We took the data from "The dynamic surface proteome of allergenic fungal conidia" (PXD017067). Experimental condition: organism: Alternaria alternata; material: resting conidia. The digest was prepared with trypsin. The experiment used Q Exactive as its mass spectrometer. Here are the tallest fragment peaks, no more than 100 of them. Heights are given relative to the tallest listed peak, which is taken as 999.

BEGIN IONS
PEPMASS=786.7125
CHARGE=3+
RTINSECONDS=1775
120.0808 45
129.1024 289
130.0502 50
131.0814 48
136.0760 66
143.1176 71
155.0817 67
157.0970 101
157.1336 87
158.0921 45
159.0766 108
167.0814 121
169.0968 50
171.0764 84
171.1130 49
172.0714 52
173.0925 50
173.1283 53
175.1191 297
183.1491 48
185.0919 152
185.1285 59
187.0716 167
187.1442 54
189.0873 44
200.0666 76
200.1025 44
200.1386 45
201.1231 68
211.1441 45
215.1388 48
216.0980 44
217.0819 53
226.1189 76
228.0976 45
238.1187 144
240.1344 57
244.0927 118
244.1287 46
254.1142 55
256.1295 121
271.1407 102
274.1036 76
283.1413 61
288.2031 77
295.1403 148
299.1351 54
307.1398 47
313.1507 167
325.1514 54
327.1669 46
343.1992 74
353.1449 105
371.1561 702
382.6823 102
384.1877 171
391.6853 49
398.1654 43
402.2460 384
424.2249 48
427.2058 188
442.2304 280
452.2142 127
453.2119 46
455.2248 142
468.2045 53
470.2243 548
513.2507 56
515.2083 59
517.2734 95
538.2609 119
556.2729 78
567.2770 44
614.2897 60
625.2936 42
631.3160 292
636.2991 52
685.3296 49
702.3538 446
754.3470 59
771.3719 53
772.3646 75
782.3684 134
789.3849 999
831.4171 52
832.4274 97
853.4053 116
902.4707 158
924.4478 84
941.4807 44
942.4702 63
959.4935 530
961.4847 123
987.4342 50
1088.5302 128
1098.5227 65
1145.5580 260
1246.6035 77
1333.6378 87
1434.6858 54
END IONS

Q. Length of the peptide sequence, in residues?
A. Peptide length = 24 residues.

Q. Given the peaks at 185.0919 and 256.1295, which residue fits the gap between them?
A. The residue matching the gap of 71.0376 is alanine (A), residue mass 71.0371.

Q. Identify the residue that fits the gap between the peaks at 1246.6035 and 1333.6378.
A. Measured gap 87.0343 versus residue mass 87.0320: a match to serine (S).

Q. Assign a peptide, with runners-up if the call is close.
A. PSADVPSQAATSTGEGLSANDNIR [99%]

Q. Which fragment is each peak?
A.
789.3849	y7
371.1561	b4
470.2243	b5
959.4935	y9
702.3538	y6
402.2460	y3
175.1191	y1
631.3160	y5
442.2304	a5
1145.5580	y11
384.1877	internal-PSQA
187.0716	internal-AD
313.1507	internal-PSQ
902.4707	y8
185.0919	b2
295.1403	internal-PSQ-H2O
238.1187	b3-H2O
455.2248	internal-PSQAA
782.3684	b8
1088.5302	y10
452.2142	b5-H2O
167.0814	b2-H2O
256.1295	b3
244.0927	internal-GEG
853.4053	b9
159.0766	internal-SA
353.1449	b4-H2O
271.1407	internal-QAA
157.0970	a2
517.2734	y4
1333.6378	y13
171.0764	internal-TS-H2O
924.4478	b10
556.2729	internal-PSQAAT
1246.6035	y12
288.2031	y2
274.1036	internal-SAD
226.1189	internal-AAT-H2O
772.3646	y7-NH3
143.1176	internal-GL-CO
201.1231	internal-LS
155.0817	internal-AT-H2O
942.4702	y9-NH3
614.2897	y5-NH3
1434.6858	y14
771.3719	y7-H2O
173.1283	internal-LS-CO
636.2991	b7-H2O
173.0925	internal-AT
171.1130	internal-GL
685.3296	y6-NH3
131.0814	internal-SA-CO
244.1287	internal-AAT
158.0921	y1-NH3
200.1025	internal-QA
567.2770	b6
941.4807	y9-H2O
189.0873	internal-TS
216.0980	internal-SQ

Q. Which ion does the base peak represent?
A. m/z 789.3849 is y7: the last 7 residues (SANDNIR), charge 1+.

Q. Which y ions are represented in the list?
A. y1, y2, y3, y4, y5, y6, y7, y8, y9, y10, y11, y12, y13 and y14.

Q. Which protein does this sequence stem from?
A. ATP citrate synthase (AA0117_g248, A0A177DSC4, Alternaria alternata), residues 2 to 25.

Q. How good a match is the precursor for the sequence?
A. Expected m/z 786.7104; deviation +2.6 ppm.